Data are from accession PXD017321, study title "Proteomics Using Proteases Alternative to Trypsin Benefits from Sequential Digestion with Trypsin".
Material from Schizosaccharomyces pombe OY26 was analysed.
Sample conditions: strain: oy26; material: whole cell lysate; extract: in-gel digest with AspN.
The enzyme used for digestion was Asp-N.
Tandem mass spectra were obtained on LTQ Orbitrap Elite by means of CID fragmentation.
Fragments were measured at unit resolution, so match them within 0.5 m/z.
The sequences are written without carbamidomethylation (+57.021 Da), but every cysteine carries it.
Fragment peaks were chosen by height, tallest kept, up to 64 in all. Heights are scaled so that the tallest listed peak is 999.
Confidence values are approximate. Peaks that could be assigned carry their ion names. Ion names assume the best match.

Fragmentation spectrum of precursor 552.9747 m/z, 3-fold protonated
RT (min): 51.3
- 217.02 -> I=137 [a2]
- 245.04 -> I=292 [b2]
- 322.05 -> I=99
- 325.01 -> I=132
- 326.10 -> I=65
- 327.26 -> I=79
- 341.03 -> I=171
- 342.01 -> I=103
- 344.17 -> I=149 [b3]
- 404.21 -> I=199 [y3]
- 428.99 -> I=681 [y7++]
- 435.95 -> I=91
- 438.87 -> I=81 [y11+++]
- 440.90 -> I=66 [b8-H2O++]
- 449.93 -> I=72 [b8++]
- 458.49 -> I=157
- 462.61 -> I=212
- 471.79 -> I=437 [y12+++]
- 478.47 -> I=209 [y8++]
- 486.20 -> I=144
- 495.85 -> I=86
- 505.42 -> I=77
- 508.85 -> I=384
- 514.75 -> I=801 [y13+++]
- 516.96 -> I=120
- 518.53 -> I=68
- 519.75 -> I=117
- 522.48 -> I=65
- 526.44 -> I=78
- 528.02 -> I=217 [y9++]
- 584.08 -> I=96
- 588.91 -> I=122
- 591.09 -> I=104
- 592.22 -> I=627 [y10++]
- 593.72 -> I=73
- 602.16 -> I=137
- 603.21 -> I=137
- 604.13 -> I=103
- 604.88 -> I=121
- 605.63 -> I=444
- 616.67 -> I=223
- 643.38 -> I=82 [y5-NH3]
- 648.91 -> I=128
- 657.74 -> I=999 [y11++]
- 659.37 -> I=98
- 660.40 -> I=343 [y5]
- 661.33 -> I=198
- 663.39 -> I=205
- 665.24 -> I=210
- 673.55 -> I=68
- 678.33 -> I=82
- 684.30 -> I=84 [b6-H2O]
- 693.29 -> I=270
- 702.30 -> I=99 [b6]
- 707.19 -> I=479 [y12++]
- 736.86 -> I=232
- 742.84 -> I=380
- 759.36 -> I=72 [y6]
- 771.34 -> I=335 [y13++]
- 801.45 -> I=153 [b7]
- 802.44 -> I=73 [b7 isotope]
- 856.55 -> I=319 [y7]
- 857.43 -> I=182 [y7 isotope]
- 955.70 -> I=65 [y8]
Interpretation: DEVMKVVPVQKQTR
Match confidence: 0.99
Runners-up: none
Error: -0.4 ppm; Cleavages seen: 10 of 13; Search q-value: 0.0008; From protein: Small ribosomal subunit protein uS5 (rps2, O74892); Protein's organism: Schizosaccharomyces pombe